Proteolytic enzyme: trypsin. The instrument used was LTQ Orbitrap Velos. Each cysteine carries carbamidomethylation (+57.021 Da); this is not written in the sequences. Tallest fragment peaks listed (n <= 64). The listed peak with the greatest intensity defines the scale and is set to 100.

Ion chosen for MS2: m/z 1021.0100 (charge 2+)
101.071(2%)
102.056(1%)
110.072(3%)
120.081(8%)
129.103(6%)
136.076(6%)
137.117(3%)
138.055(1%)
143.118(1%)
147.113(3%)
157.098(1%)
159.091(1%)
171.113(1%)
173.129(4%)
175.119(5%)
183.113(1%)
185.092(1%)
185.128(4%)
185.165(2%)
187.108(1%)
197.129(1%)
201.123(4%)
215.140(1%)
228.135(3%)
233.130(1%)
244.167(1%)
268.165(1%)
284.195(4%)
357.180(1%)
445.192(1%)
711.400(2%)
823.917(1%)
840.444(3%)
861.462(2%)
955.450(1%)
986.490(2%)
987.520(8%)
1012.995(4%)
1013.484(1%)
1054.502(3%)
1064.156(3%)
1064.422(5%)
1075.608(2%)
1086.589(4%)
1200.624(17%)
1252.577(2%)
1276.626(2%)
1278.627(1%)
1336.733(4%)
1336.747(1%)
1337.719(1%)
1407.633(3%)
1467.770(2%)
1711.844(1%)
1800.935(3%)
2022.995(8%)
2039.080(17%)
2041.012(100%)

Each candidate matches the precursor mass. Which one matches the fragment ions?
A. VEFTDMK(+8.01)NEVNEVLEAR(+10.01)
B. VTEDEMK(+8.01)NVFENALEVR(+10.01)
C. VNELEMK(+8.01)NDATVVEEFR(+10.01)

Choice B (VTEDEMK(+8.01)NVFENALEVR(+10.01)).

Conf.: almost certain
Matched peaks: immonium E 102.056, immonium F 120.081, a2+ 173.129, b2-H2O+ 183.113, y1+ 185.128, b2+ 201.123, y2+ 284.195, b4+ 445.192, y6+ 711.400, y7+ 840.444, y8+ 987.520, b9+ 1054.502, y9+ 1086.589, y10+ 1200.624, y11+ 1336.733, y12+ 1467.770, y14+ 1711.844, parent+ 2041.012